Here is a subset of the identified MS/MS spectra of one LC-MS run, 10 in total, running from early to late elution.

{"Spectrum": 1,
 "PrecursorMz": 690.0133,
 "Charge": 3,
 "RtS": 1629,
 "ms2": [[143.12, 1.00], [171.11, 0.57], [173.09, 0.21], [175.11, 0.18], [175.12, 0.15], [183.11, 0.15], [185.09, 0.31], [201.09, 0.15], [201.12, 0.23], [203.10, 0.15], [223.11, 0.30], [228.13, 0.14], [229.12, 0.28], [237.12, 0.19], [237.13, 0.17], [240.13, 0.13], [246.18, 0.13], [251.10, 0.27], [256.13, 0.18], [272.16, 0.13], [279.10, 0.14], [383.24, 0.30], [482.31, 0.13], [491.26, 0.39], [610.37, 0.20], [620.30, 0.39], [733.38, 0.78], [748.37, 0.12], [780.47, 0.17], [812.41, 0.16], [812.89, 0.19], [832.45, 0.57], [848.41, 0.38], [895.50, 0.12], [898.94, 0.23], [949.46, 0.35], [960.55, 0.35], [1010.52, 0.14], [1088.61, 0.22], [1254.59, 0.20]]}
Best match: AVTTAEEDYQKVLETTNR
Match probability: 0.99
Error: +2.9 ppm; Bond coverage: 12 of 17; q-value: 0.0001; Protein's organism: Roseburia intestinalis
Peak assignments: [(143.12, "a2"), (171.11, "b2"), (173.09, "int. TA"), (175.11, "int. TT-CO"), (175.12, "y1"), (183.11, "int. VT-H2O"), (185.09, "int. TT-H2O"), (201.09, "int. AE"), (201.12, "int. VT"), (203.10, "int. TT"), (237.12, "y4-H2O^2"), (251.10, "int. DY-CO"), (272.16, "b3"), (279.10, "int. DY"), (491.26, "y4"), (620.30, "y5"), (733.38, "y6"), (748.37, "y12^2"), (812.89, "y13^2"), (832.45, "y7"), (848.41, "y14^2"), (898.94, "y15^2"), (949.46, "y16^2"), (960.55, "y8"), (1088.61, "y9")]
Apparently also in the isolation window: INSYATYDEDDGIQVHVK, charge 3, m/z 689.66; its peaks: b2 228.13, y2 246.18, y3 383.24, y4 482.31, y5 610.37, y7 780.47, y8 895.50, y9 1010.52, y11 1254.59

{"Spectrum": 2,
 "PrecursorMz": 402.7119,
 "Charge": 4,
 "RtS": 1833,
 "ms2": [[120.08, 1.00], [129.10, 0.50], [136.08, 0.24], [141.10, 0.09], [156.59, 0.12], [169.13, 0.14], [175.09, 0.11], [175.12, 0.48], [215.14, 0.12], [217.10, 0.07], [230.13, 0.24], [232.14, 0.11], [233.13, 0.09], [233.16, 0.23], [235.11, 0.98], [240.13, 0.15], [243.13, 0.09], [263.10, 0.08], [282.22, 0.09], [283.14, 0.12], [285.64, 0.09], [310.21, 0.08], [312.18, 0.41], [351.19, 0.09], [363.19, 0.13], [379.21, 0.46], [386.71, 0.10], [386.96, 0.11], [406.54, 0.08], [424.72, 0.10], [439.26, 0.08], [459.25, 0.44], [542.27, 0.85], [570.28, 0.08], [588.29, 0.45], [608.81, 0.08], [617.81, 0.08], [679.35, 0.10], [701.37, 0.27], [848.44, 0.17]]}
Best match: M(+15.99)LLEEKFLEFHR
Match probability: 0.99
Error: +0.5 ppm; Bond coverage: 7 of 11; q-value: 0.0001; Protein's organism: Roseburia intestinalis
Peak assignments: [(120.08, "imm F"), (156.59, "y2^2"), (175.12, "y1"), (215.14, "int. LE-CO"), (230.13, "y3^2"), (233.13, "a2"), (243.13, "int. LE"), (285.64, "y4-H2O^2"), (310.21, "b3-CH4SO"), (312.18, "y2"), (351.19, "y5^2"), (386.71, "prec-CH4SO^4"), (386.96, "prec-CH4SO^4 M+1"), (424.72, "y6^2"), (439.26, "b4-CH4SO"), (459.25, "y3"), (570.28, "y4-H2O"), (588.29, "y4"), (608.81, "y9-H2O^2"), (617.81, "y9^2"), (701.37, "y5"), (848.44, "y6")]

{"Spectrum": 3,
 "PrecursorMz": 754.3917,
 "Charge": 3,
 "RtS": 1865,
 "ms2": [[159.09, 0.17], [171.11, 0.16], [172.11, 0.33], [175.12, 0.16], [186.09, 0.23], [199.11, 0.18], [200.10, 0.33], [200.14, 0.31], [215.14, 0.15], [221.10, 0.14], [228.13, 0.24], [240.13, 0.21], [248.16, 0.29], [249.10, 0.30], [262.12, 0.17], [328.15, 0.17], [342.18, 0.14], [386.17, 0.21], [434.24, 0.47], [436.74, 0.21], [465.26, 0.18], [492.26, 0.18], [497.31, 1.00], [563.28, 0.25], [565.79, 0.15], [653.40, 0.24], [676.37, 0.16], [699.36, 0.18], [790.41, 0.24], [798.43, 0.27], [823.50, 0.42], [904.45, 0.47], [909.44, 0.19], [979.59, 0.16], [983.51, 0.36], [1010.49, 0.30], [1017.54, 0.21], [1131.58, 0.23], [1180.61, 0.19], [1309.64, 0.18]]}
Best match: AKAGHYAVGQFNINNLEWTK
Match probability: 0.99
Error: +6.3 ppm; Bond coverage: 13 of 19; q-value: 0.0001; Protein's organism: Roseburia intestinalis
Peak assignments: [(159.09, "imm W"), (171.11, "int. AV"), (186.09, "int. GQ"), (200.14, "b2"), (228.13, "int. NI"), (248.16, "y2"), (262.12, "int. FN"), (342.18, "int. NIN"), (434.24, "y3"), (465.26, "b5"), (492.26, "b10^2"), (563.28, "y4"), (565.79, "b11^2"), (676.37, "y5"), (699.36, "b7"), (790.41, "y6"), (798.43, "b8"), (904.45, "y7"), (983.51, "b10"), (1017.54, "y8"), (1131.58, "y9")]
Apparently also in the isolation window: LAQEGISKDDVQGVGIGVPGPVK, charge 3, m/z 755.08; its peaks: y5 497.31, y7 653.40, y9 823.50, y11 979.59

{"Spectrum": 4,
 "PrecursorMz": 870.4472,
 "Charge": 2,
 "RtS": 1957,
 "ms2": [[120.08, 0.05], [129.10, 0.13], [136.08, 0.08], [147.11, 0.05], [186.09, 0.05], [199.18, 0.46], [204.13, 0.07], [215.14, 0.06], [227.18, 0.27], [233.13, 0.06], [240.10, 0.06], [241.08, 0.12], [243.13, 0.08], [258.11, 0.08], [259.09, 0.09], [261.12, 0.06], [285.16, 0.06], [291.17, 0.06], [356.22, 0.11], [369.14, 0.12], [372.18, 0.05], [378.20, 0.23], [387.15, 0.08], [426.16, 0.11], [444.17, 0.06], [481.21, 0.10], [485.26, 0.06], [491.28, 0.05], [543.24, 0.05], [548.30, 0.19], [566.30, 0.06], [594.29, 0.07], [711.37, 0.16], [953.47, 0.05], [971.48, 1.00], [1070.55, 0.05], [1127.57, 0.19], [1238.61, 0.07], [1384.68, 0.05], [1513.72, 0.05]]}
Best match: LIEEQGVPYYGISSGK
Match probability: 0.99
Error: +1.2 ppm; Bond coverage: 13 of 15; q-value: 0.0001; Protein's organism: Roseburia intestinalis
Peak assignments: [(129.10, "y1-H2O"), (136.08, "imm Y"), (147.11, "y1"), (186.09, "int. QG"), (199.18, "a2"), (204.13, "y2"), (215.14, "int. IE-CO"), (227.18, "b2"), (233.13, "int. PY-CO"), (240.10, "int. EQ-H2O"), (241.08, "int. EE-H2O"), (243.13, "int. IE"), (258.11, "int. EQ"), (259.09, "int. EE"), (261.12, "int. PY"), (285.16, "int. QGV"), (291.17, "y3"), (356.22, "b3"), (369.14, "int. EEQ-H2O"), (372.18, "int. IEE"), (378.20, "y4"), (387.15, "int. EEQ"), (444.17, "int. EEQG"), (481.21, "int. PYYG"), (485.26, "b4"), (491.28, "y5"), (548.30, "y6"), (594.29, "int. PYYGI"), (711.37, "y7"), (953.47, "y9-H2O"), (971.48, "y9"), (1070.55, "y10"), (1127.57, "y11"), (1238.61, "y12-NH3"), (1384.68, "y13"), (1513.72, "y14")]

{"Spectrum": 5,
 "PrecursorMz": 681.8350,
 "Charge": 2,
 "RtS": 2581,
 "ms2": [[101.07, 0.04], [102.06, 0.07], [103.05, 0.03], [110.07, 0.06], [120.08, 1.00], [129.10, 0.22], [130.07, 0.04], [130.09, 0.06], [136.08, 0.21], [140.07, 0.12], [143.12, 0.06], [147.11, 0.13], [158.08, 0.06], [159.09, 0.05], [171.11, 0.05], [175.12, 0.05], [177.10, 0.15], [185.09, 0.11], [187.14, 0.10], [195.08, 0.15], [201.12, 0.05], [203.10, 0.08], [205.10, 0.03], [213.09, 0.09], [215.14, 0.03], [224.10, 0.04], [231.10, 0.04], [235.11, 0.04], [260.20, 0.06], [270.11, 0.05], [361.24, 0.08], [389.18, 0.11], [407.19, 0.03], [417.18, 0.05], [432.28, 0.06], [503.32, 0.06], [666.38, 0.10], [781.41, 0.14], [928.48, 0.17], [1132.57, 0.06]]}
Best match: ETGFFDYAATLK
Match probability: 0.99
Error: +3.8 ppm; Bond coverage: 9 of 11; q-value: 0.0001; Protein's organism: Roseburia intestinalis
Peak assignments: [(102.06, "a1"), (120.08, "imm F"), (129.10, "y1-H2O"), (130.09, "y1-NH3"), (136.08, "imm Y"), (147.11, "y1"), (177.10, "int. GF-CO"), (187.14, "int. TL-CO"), (203.10, "a2"), (205.10, "int. GF"), (213.09, "b2-H2O"), (215.14, "int. TL"), (231.10, "b2"), (235.11, "int. YA"), (260.20, "y2"), (270.11, "b3-H2O"), (361.24, "y3"), (407.19, "int. YAAT"), (417.18, "b4-H2O"), (432.28, "y4"), (503.32, "y5"), (666.38, "y6"), (781.41, "y7"), (928.48, "y8"), (1132.57, "y10")]

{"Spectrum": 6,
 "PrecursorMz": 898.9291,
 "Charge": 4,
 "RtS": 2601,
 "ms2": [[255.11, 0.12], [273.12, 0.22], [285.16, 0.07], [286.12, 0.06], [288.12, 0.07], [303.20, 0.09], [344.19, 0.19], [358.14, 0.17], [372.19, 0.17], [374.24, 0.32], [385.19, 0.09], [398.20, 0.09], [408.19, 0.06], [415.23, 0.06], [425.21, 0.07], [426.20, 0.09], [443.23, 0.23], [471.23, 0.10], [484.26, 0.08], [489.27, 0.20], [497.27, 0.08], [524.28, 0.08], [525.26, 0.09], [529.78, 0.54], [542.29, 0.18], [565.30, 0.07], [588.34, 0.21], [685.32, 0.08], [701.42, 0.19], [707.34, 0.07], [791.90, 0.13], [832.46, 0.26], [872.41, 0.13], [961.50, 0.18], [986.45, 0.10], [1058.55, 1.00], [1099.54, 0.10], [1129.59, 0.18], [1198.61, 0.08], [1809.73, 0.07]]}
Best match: GTNVAVGAENM(+15.99)YYEEKGAYTGEIAPEMLVDAGVK
Match probability: 0.90
Error: +3.4 ppm; Bond coverage: 13 of 33; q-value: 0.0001; Protein's organism: Roseburia intestinalis
Peak assignments: [(255.11, "b3-H2O"), (273.12, "b3"), (285.16, "int. NVA"), (288.12, "int. TGE"), (303.20, "y3"), (344.19, "a4"), (358.14, "int. PEM"), (372.19, "b4"), (374.24, "y4"), (415.23, "a5"), (425.21, "b5-H2O"), (426.20, "b5-NH3"), (443.23, "b5"), (471.23, "int. PEML"), (489.27, "y5"), (524.28, "b6-H2O"), (525.26, "b6-NH3"), (529.78, "y10^2"), (542.29, "b6"), (565.30, "y11^2"), (588.34, "y6"), (685.32, "int. PEMLVD"), (701.42, "y7"), (832.46, "y8"), (961.50, "y9"), (1058.55, "y10"), (1129.59, "y11")]
Apparently also in the isolation window: TIPGMVVINPADDVEAR, charge 2, m/z 898.97; its peaks: y8 872.41, y9 986.45, y10 1099.54, y11 1198.61

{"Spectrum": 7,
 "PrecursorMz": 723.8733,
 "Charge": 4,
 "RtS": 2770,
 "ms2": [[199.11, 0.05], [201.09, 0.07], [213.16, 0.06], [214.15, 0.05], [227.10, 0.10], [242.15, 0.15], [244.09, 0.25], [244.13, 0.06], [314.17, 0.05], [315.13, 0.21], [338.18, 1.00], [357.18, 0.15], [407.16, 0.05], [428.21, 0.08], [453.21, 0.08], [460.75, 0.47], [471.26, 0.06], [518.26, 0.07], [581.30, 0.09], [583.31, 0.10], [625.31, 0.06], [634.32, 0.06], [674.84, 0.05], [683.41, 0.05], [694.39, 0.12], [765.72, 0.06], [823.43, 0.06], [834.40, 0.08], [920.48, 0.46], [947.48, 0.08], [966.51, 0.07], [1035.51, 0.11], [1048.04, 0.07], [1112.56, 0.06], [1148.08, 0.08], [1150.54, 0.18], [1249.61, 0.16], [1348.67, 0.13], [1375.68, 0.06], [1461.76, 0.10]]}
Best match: GLADQLAEYGADKVIVVDDPELKDYR
Match probability: 0.99
Error: +3.0 ppm; Bond coverage: 17 of 25; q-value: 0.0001; Protein's organism: Roseburia intestinalis
Peak assignments: [(199.11, "int. PE-CO"), (201.09, "int. AE"), (213.16, "int. VI"), (214.15, "a3"), (227.10, "int. PE"), (242.15, "b3"), (244.09, "int. DQ"), (244.13, "int. DK"), (314.17, "int. LAE"), (315.13, "int. ADQ"), (338.18, "y2"), (357.18, "b4"), (407.16, "int. YGAD"), (428.21, "int. LADQ"), (453.21, "y3"), (460.75, "y7^2"), (518.26, "y8^2"), (581.30, "y4"), (583.31, "int. PELKD"), (625.31, "y10^2"), (674.84, "y11^2"), (694.39, "y5"), (765.72, "y20^3"), (823.43, "y6"), (920.48, "y7"), (966.51, "y17^2"), (1035.51, "y8"), (1048.04, "y18^2"), (1112.56, "y19^2"), (1148.08, "y20^2"), (1150.54, "y9"), (1249.61, "y10"), (1348.67, "y11"), (1461.76, "y12")]

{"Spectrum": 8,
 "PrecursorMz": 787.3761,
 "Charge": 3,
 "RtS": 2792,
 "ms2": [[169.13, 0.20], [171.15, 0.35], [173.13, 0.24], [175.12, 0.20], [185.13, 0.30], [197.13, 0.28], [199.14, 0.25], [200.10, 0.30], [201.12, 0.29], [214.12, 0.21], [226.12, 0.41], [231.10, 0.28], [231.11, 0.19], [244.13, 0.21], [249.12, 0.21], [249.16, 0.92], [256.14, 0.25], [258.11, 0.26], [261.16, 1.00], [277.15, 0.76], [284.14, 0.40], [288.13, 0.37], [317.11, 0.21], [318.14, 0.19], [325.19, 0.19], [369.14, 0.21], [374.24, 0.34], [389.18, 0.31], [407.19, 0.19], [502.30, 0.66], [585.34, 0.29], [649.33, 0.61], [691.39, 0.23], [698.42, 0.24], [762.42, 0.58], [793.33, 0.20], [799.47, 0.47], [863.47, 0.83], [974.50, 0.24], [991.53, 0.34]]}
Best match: ASFTEEQLSDNFQTLM(+15.99)GAINK
Match probability: 0.90
Error: +2.7 ppm; Bond coverage: 9 of 20; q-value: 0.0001; Protein's organism: Roseburia intestinalis
Peak assignments: [(173.13, "int. LS-CO"), (185.13, "int. AI"), (201.12, "int. LS"), (231.10, "int. TE"), (231.11, "int. FT-H2O"), (244.13, "y2-NH3"), (249.12, "int. FT"), (258.11, "int. EQ"), (261.16, "y2"), (288.13, "b3-H2O"), (317.11, "int. SDN"), (374.24, "y3"), (389.18, "b4-H2O"), (407.19, "b4"), (502.30, "y5"), (585.34, "y6-CH4SO"), (649.33, "y6"), (698.42, "y7-CH4SO"), (762.42, "y7"), (793.33, "b7"), (799.47, "y8-CH4SO"), (863.47, "y8"), (974.50, "y9-NH3"), (991.53, "y9")]

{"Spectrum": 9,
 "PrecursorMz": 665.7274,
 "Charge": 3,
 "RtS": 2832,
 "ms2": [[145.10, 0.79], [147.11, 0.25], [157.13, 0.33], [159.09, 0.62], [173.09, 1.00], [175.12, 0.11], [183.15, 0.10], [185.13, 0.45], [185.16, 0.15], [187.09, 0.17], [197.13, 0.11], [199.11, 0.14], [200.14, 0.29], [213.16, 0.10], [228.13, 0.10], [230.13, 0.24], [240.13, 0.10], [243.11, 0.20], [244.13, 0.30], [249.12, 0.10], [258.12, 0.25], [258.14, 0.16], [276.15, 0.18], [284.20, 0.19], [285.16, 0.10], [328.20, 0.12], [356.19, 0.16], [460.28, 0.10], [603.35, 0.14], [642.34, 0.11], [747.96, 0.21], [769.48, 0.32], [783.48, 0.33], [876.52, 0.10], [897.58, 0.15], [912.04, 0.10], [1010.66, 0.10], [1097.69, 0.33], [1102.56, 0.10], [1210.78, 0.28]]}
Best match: TAAWAGNILSIKPVIAIEK
Match probability: 0.99
Error: +2.0 ppm; Bond coverage: 12 of 18; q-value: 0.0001
Peak assignments: [(145.10, "a2"), (147.11, "y1"), (157.13, "int. IA-CO"), (159.09, "imm W"), (173.09, "b2"), (185.13, "int. IA"), (185.16, "int. VI-CO"), (197.13, "int. PV"), (200.14, "int. NI-CO"), (213.16, "int. VI"), (228.13, "int. NI"), (230.13, "int. AW-CO"), (243.11, "int. AGN"), (244.13, "b3"), (258.12, "int. AW"), (258.14, "y2-H2O"), (276.15, "y2"), (284.20, "int. VIA"), (285.16, "int. GNI"), (356.19, "int. AGNI"), (460.28, "y4"), (747.96, "y14^2"), (769.48, "y7"), (783.48, "y15^2"), (876.52, "y16^2"), (897.58, "y8"), (912.04, "y17^2"), (1010.66, "y9"), (1097.69, "y10"), (1210.78, "y11")]

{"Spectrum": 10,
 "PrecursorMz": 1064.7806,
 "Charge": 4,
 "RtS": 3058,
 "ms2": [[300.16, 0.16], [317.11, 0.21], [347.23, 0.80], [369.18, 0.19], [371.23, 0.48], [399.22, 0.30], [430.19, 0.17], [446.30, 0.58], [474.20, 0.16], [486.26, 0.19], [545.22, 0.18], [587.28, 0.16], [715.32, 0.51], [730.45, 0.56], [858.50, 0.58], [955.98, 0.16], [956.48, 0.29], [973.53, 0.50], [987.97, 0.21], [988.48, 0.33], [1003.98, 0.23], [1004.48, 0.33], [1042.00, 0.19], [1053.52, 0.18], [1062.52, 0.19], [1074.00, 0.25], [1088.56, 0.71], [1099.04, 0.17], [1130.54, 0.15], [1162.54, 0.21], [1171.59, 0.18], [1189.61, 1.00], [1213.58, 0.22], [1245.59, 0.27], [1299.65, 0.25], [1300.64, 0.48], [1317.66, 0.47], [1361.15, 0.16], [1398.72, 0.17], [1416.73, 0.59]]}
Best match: VADLSNDPDFNVM(+15.99)EQVHKGDVIEATVVQTDDGAGNIVLSK
Match probability: 0.90
Error: +8.0 ppm; Bond coverage: 12 of 39; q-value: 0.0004
Peak assignments: [(300.16, "int. ADL"), (317.11, "int. SND"), (347.23, "y3"), (371.23, "a4"), (399.22, "b4"), (430.19, "int. DLSN"), (446.30, "y4"), (474.20, "int. PDFN"), (486.26, "b5"), (715.32, "b7"), (730.45, "y7"), (858.50, "y9"), (973.53, "y10"), (1088.56, "y11"), (1171.59, "y12-H2O"), (1189.61, "y12"), (1299.65, "y13-H2O"), (1300.64, "y13-NH3"), (1317.66, "y13"), (1398.72, "y14-H2O"), (1416.73, "y14")]

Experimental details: Organism of origin: Roseburia intestinalis L1-82. Experimental condition: strain: L1-82; genome: PRJNA30005; medium: YCFA with 0.5% glucose; time: mid-exponential phase. The digesting enzyme was trypsin. Recorded with HCD fragmentation (instrument: Q Exactive).